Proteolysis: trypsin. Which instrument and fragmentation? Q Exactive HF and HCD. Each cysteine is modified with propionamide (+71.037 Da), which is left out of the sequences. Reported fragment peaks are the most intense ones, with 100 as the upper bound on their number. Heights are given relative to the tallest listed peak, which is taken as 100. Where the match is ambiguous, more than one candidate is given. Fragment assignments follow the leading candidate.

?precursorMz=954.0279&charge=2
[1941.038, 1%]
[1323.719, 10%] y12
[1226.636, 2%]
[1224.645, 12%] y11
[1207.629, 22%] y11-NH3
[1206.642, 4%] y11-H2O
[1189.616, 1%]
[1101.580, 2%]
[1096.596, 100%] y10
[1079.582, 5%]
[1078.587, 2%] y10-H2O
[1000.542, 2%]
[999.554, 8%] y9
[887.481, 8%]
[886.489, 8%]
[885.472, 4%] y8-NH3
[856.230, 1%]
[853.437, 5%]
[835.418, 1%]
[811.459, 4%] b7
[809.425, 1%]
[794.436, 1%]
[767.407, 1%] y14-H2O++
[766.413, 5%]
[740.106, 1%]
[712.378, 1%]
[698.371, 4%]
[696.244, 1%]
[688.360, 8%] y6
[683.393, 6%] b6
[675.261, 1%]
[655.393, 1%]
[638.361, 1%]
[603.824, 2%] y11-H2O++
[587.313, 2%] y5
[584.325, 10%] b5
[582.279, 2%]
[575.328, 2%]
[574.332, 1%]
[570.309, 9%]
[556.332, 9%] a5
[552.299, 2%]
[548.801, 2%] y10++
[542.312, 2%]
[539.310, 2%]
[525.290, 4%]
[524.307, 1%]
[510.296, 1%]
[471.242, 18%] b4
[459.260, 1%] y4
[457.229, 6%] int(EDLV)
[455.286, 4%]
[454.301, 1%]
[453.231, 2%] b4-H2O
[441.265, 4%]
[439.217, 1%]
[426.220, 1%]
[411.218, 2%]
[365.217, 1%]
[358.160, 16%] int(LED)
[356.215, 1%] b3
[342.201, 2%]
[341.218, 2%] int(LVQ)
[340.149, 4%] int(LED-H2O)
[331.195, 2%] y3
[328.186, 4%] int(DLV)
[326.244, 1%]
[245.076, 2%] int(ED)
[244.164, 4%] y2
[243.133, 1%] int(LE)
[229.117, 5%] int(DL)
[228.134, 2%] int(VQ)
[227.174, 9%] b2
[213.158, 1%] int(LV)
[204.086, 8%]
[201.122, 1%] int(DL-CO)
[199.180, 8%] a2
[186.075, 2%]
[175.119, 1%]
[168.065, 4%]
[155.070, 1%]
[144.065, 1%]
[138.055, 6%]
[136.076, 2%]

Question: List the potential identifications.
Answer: LLEDLVQPPTITQQSPK
Estimated probability: 99%

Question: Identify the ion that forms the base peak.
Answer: m/z 1096.596 represents y10, namely the last 10 residues (PPTITQQSPK), charge 1+.

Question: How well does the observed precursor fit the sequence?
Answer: From the calculated m/z, 954.0278, an error of +0.1 ppm follows.

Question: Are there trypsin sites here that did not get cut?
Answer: No, none.

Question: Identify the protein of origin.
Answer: Neuronal cell adhesion molecule (NRCAM, Q92823), residues 38 to 54.